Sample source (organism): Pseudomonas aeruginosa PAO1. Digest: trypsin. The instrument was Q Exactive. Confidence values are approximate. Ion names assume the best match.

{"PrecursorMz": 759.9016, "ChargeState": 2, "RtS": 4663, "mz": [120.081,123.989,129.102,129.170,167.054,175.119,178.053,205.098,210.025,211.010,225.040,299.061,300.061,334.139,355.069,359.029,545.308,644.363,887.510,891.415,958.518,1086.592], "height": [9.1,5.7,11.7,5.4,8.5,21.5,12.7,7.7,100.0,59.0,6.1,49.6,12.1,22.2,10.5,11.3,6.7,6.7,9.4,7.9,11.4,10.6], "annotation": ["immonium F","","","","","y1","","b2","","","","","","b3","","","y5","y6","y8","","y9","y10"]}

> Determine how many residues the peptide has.
Number of residues: 14.

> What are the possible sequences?
1. FGEVQADKVVEAAR (0.99)

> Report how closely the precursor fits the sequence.
The expected m/z is 759.8992, making the error +3.2 ppm.

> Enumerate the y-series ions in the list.
y1, y5, y6, y8, y9 and y10.

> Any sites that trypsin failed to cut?
Missed cleavages: 1; C-terminal to K8.

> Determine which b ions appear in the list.
b2 and b3.